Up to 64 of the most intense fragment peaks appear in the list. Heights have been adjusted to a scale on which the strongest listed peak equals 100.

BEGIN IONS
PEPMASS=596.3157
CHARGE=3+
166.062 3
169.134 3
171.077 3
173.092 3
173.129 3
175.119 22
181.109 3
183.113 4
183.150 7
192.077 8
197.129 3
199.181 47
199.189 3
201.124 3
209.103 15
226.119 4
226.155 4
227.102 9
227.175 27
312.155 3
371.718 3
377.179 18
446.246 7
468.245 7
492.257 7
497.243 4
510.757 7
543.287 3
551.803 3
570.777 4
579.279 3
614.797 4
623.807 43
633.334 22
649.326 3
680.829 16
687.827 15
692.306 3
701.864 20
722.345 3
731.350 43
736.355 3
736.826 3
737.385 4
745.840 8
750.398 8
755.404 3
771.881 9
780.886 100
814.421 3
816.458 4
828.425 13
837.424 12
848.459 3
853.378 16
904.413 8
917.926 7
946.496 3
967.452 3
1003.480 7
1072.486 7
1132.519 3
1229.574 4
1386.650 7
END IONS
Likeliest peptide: IIVTNPEVSSVRDSDR, high
Molecular formula: C74H127N23O28
Calculated monoisotopic mass: 1785.9221 Da
Backbone bonds with an ion: 8 of 15
From protein: Septum site-determining protein MinD (minD, A0AAI8FT22)
Species: Francisella tularensis
Residues whose order the peaks leave open: P6-E7, V8-D13, S14-D15
Ion assignments: 175.119 -> y1, 377.179 -> y3, 510.757 -> y9²⁺, 623.807 -> y11²⁺, 680.829 -> y12²⁺, 731.350 -> y13²⁺, 780.886 -> y14²⁺, 837.424 -> y15²⁺, 227.175 -> b2, 904.413 -> y8-NH3, 1003.480 -> y9-NH3, 1132.519 -> y10-NH3, 1229.574 -> y11-NH3, 614.797 -> y11-H2O²⁺, 722.345 -> y13-H2O²⁺, 771.881 -> y14-H2O²⁺, 828.425 -> y15-H2O²⁺, 750.398 -> b7-NH3, 199.181 -> a2, 173.129 -> VT-CO internal, 183.113 -> VT-H2O internal, 201.124 -> VT internal, 227.102 -> PE internal

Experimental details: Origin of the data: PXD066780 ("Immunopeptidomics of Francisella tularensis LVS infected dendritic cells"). The peptides under study were measured in the absence of a protease digestion step. Data were collected on Q Exactive.